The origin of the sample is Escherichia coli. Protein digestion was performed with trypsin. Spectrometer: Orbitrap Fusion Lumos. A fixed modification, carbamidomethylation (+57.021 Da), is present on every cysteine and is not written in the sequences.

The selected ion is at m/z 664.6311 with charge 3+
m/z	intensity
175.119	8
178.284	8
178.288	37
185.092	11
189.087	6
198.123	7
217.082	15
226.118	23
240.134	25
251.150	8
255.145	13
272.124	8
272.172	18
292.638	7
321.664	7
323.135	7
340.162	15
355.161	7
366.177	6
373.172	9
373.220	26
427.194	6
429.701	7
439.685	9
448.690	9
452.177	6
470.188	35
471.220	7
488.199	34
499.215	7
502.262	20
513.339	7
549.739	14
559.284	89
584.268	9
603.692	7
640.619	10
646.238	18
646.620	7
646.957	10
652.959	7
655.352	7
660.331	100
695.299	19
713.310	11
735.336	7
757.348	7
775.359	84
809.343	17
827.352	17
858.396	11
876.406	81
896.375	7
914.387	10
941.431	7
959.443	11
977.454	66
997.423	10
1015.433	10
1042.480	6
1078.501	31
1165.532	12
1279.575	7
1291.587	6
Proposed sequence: EKDDPQNSTTTDTGETPR
Certainty: 99%
Other possibilities: none
Modified residues: none
Mass error: -0.1 ppm
Explained intensity: 80%
Bond coverage: 14 of 17
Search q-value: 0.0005
Protein: Colicin I receptor (cirA, P17315)
Location: 211-228
Residues whose order the peaks leave open: E1-D3, P5-Q6
Marked peaks: 175.119 -> y1 +R; 272.172 -> y2 +P; 373.220 -> y3 +T; 502.262 -> y4 +E; 559.284 -> y5 +G; 660.331 -> y6 +T; 775.359 -> y7 +D; 876.406 -> y8 +T; 977.454 -> y9 +T; 1078.501 -> y10 +T; 1165.532 -> y11 +S; 1279.575 -> y12 +N; 373.172 -> b3 +EKD; 488.199 -> b4 +D; 713.310 -> b6 +PQ; 827.352 -> b7 +N; 914.387 -> b8 +S; 1015.433 -> b9 +T; 255.145 -> y2-NH3; 321.664 -> y6-H2O++; 757.348 -> y7-H2O; 858.396 -> y8-H2O; 429.701 -> y8-H2O++; 959.443 -> y9-H2O; 240.134 -> b2-H2O; 355.161 -> b3-H2O; 470.188 -> b4-H2O; 695.299 -> b6-H2O; 809.343 -> b7-H2O; 896.375 -> b8-H2O; 448.690 -> b8-H2O++; 997.423 -> b9-H2O; 499.215 -> b9-H2O++; 549.739 -> b10-H2O++; 189.087 -> int ST; 198.123 -> int PQ-CO; 217.082 -> int TD; 226.118 -> int PQ; 340.162 -> int PQN; 427.194 -> int PQNS